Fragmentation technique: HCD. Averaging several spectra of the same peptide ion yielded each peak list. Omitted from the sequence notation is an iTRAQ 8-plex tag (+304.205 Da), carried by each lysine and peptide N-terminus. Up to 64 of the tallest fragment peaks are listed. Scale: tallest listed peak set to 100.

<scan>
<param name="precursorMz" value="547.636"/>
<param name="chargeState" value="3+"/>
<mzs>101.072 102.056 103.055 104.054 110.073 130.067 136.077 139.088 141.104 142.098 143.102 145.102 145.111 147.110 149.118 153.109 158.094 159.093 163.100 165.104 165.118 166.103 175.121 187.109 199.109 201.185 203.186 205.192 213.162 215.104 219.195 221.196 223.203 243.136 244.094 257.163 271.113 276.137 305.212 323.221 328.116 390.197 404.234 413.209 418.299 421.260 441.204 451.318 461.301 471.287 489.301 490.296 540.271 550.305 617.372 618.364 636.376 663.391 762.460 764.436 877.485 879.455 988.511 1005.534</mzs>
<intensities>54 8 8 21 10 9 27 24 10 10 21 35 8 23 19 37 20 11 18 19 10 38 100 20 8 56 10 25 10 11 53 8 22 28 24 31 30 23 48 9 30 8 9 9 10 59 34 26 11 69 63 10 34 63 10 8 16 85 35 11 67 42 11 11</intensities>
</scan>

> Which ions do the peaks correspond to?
{"175.121": "y1", "421.260": "y3", "550.305": "y4", "663.391": "y5", "762.460": "y6", "877.485": "y7", "1005.534": "y8", "489.301": "b2", "636.376": "b3", "764.436": "b4", "879.455": "b5", "158.094": "y1-NH3", "257.163": "y2-NH3", "404.234": "y3-NH3", "988.511": "y8-NH3", "471.287": "b2-H2O", "618.364": "b3-H2O", "461.301": "a2", "187.109": "internal DV-CO", "213.162": "internal VL", "215.104": "internal DV", "243.136": "internal LE", "244.094": "internal QD", "276.137": "internal FQ", "101.072": "immonium Q", "102.056": "immonium E", "305.212": "intact tag", "490.296": "b2 13C"}

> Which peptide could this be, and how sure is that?
  PSFQDVLEFVR (99%)

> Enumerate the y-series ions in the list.
y1, y3, y4, y5, y6, y7 and y8.

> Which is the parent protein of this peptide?
Pole-localizer protein TmaR (tmaR, P0A8M6), residues 6 to 16.

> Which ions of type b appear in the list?
b2, b3, b4 and b5.

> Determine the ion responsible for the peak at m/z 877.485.
That peak, m/z 877.485, is y7: the last 7 residues (DVLEFVR), charge 1+.